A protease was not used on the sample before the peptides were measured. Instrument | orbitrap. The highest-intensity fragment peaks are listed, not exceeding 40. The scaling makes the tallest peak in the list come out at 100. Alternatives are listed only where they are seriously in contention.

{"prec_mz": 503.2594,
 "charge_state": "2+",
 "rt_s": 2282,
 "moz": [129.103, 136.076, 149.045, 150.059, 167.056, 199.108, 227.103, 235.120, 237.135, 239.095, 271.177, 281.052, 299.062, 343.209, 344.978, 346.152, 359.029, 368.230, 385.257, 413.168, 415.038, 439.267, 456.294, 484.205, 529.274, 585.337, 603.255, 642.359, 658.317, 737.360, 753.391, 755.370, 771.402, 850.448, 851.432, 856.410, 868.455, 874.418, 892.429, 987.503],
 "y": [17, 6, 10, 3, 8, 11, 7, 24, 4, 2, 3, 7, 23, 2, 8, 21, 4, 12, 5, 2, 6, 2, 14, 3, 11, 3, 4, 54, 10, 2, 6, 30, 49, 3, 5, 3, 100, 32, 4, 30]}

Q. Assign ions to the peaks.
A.
mz,ion
199.108,int(PE-CO)
227.103,int(PE)
235.120,b(2)
271.177,y(2)-NH3
346.152,b(3)-H2O
368.230,y(3)-NH3
385.257,y(3)
413.168,int(PEGE)
439.267,y(4)-NH3
456.294,y(4)
484.205,int(PEGEA)
585.337,y(5)
603.255,b(6)-H2O
642.359,y(6)
753.391,y(7)-H2O
771.402,y(7)
850.448,y(8)-H2O
851.432,y(8)-NH3
856.410,b(8)-H2O
868.455,y(8)
874.418,b(8)

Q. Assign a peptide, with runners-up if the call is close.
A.
- HPEGEAPRL | very high